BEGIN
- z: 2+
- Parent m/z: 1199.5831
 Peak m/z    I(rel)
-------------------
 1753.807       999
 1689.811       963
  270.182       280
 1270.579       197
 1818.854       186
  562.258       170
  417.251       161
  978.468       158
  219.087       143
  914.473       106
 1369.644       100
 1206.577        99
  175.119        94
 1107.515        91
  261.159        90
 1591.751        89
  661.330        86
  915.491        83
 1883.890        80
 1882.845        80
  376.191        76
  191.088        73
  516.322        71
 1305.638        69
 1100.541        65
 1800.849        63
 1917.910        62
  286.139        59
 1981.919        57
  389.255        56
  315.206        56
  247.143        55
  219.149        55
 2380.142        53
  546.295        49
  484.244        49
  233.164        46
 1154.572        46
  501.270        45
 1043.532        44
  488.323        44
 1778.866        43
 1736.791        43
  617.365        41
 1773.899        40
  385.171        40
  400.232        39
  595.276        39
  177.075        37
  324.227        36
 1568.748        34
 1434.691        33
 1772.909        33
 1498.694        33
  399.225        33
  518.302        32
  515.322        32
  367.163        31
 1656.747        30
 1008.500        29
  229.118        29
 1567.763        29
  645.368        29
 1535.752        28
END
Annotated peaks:
- 175.119: y(1)
- 219.149: FV-CO internal
- 229.118: VE internal
- 233.164: LF-CO internal
- 247.143: FV internal
- 261.159: LF internal
- 270.182: b(3)
- 286.139: VGE internal
- 376.191: y(3)
- 385.171: EPGT internal
- 389.255: a(4)
- 399.225: IVGE internal
- 417.251: b(4)
- 484.244: PGTEV internal
- 488.323: a(5)
- 516.322: b(5)
- 562.258: y(5)
- 617.365: a(6)
- 645.368: b(6)
- 661.330: y(6)
- 914.473: y(9)-CH4SO
- 978.468: y(9)
- 1107.515: y(10)
- 1206.577: y(11)-CH4SO
- 1270.579: y(11)
- 1305.638: y(12)-CH4SO
- 1369.644: y(12)
- 1434.691: y(13)-CH4SO
- 1498.694: y(13)
- 1656.747: y(15)
- 1689.811: y(16)-CH4SO
- 1736.791: y(16)-NH3
- 1753.807: y(16)
- 1772.909: b(17)-CH4SO
- 1773.899: b(17)-CH4SO iso1
- 1818.854: y(17)-CH4SO
- 1882.845: y(17)
- 1917.910: y(18)-CH4SO
- 1981.919: y(18)
Putative peptide: GVLFVEPGTEVYEGM(ox)IVGENSR (99%)
Mods: oxidation on M15; Formula: C105H164N26O36S; Precursor error: -0.2 ppm; Intensity explained: 79%; Bonds covered: 14 of 21; Source protein: Large ribosomal subunit assembly factor BipA (typA, A0ABY3Z130); Position in protein: 536-557; Protein's organism: Streptomyces rimosus; Neutral mass: 2397.152 Da

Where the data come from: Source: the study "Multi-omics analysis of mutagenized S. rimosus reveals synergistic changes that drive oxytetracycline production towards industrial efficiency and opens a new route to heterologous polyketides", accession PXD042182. Organism(s): Streptomyces rimosus subsp. rimosus. Sample details: material: cells. For digestion, trypsin was used. Mass spectrometer: Q Exactive HF. Multiply charged fragments may be listed at their singly charged m/z, since the data were charge-deconvoluted.